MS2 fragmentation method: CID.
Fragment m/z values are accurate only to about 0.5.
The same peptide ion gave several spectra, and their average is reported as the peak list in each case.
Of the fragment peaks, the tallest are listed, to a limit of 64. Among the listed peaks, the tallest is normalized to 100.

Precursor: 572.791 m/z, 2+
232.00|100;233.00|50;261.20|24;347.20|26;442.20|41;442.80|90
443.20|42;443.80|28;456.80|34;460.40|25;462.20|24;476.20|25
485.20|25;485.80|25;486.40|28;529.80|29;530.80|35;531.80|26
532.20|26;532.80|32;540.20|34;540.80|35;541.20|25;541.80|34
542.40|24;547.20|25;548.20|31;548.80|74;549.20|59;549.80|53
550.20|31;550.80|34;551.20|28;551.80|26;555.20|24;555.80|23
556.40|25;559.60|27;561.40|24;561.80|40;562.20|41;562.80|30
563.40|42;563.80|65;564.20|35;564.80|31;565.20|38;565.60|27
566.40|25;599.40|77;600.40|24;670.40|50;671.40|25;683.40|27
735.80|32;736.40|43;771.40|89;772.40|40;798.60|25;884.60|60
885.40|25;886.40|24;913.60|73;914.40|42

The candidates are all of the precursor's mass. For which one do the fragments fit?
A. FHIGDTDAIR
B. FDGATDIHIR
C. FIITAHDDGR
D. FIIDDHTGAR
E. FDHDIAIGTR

FIITAHDDGR, listed as C.

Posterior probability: 99%
Fragment matches: 261.20 b2, 347.20 y3, 442.80 y8++, 462.20 y4, 563.80 p-H2O++, 599.40 y5, 600.40 y5 13C, 670.40 y6, 671.40 y6 13C, 683.40 b6, 771.40 y7, 772.40 y7 13C, 798.60 b7, 884.60 y8, 885.40 y8 13C, 913.60 b8, 914.40 b8 13C